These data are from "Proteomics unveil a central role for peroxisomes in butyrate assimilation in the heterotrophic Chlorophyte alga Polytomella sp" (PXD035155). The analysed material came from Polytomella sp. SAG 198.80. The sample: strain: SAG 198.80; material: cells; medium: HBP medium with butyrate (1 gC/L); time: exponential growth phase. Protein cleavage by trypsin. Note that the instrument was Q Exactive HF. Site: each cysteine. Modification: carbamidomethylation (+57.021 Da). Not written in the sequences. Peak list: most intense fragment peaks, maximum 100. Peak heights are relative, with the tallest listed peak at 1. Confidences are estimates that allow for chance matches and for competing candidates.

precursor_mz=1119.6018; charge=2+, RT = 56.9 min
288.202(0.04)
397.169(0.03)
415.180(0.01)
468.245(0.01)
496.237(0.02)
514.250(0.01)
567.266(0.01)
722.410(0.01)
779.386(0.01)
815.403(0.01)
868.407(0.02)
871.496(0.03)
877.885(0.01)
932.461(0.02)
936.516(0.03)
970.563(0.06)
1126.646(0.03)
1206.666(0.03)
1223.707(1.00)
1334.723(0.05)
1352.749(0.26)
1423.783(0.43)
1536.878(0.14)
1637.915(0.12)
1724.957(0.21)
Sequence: ELGDVSTLAEPGVVQQLVDLR
Assignment confidence: secure, 99%
Runners-up: none in contention
Modified residues: none; Monoisotopic mass: 2237.1903 Da; Precursor mass error: -0.6 ppm; Matched intensity: 91%; Stretches of unproven order: E1-D4, G12-V13, Q15-D19, L20-R21
Ions assigned: 288.20 = y2; 397.17 = b4-H2O; 415.18 = b4; 496.24 = b5-H2O; 514.25 = b5; 871.50 = y7; 970.56 = y8; 1126.65 = y10; 1223.71 = y11; 1352.75 = y12; 1423.78 = y13; 1536.88 = y14; 1637.92 = y15; 1724.96 = y16